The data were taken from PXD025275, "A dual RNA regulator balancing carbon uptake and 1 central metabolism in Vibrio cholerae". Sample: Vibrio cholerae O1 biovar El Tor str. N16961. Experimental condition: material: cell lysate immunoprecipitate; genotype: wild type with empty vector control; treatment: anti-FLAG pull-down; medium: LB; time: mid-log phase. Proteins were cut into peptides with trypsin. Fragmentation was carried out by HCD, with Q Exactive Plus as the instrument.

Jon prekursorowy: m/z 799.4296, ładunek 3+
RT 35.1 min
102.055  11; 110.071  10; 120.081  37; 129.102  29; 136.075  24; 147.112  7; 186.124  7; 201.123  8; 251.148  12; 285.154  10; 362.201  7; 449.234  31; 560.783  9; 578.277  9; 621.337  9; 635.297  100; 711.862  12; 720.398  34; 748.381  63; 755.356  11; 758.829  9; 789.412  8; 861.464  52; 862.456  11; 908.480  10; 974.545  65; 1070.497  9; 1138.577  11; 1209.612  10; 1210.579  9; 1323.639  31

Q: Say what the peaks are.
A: 102.055 -> imm(E), 110.071 -> imm(H), 129.102 -> y1-H2O, 147.112 -> y1, 186.124 -> y2-H2O, 251.148 -> b2, 285.154 -> ANV internal, 362.201 -> y4, 449.234 -> y5, 560.783 -> b10-H2O++, 578.277 -> y6, 621.337 -> b5, 635.297 -> y7, 711.862 -> b13++, 720.398 -> b6, 748.381 -> y8, 789.412 -> b7-H2O, 861.464 -> y9, 908.480 -> b8, 974.545 -> y10, 1138.577 -> b10, 1209.612 -> b11, 1323.639 -> b12

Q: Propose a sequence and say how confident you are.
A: HLIEQVSTTEANVLILGESGTGK
ID confidence: very high, 99%

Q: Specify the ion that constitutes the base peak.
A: Identity of m/z 635.297: y7 - the last 7 residues (GESGTGK), charge 1+.